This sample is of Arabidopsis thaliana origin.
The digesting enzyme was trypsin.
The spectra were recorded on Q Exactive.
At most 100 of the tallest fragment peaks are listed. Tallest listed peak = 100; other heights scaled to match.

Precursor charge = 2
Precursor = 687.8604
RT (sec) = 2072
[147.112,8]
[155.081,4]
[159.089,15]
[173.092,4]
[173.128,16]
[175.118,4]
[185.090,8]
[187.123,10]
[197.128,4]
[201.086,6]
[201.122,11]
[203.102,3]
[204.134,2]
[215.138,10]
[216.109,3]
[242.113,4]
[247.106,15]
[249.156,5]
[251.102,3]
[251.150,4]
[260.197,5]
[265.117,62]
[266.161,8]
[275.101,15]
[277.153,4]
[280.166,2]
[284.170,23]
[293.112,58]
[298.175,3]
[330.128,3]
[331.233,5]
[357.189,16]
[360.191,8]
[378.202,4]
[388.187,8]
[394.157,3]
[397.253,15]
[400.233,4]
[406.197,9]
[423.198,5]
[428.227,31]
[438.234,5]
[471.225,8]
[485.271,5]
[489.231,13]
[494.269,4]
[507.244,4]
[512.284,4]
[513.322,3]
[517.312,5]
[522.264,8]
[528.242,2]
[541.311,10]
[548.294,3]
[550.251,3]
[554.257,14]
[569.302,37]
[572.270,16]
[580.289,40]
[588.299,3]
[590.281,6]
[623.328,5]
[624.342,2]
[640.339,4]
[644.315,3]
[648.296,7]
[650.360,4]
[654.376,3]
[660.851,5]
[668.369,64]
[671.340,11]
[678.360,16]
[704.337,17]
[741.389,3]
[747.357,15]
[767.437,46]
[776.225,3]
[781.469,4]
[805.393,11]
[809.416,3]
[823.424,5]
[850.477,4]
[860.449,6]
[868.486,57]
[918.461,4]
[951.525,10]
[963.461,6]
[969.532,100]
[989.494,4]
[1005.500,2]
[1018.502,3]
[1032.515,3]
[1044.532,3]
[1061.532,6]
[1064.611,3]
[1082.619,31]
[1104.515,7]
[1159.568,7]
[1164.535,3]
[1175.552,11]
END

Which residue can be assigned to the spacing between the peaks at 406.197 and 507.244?
Measured gap 101.047 versus residue mass 101.048: a match to threonine (T).

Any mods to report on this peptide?
No modification to report.

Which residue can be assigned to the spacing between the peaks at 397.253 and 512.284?
The gap is 115.031, which matches aspartate (D), residue mass 115.027.

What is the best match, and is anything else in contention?
1. EYITTVVGDIHK	fairly confident, 90%

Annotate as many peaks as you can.
m/z 147.112: y1
m/z 173.128: TV-CO internal
m/z 185.090: TT-H2O internal
m/z 197.128: IT-H2O internal
m/z 201.122: TV internal
m/z 203.102: TT internal
m/z 215.138: IT internal
m/z 251.150: IH internal
m/z 265.117: a2
m/z 266.161: y2-H2O
m/z 275.101: b2-H2O
m/z 277.153: YI internal
m/z 284.170: y2
m/z 293.112: b2
m/z 378.202: a3
m/z 388.187: b3-H2O
m/z 397.253: y3
m/z 406.197: b3
m/z 423.198: GDIH internal
m/z 485.271: y9++
m/z 489.231: b4-H2O
m/z 494.269: y4-H2O
m/z 507.244: b4
m/z 512.284: y4
m/z 569.302: y5
m/z 590.281: b5-H2O
m/z 650.360: y6-H2O
m/z 668.369: y6
m/z 767.437: y7
m/z 850.477: y8-H2O
m/z 868.486: y8
m/z 951.525: y9-H2O
m/z 969.532: y9
m/z 1064.611: y10-H2O
m/z 1082.619: y10

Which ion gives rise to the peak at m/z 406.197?
m/z 406.197 is due to b3, that is, the first 3 residues (EYI), charge 1+.

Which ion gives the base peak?
You are looking at y9 at m/z 969.532, which corresponds to the last 9 residues (TTVVGDIHK), charge 1+.

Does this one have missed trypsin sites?
Count: 0.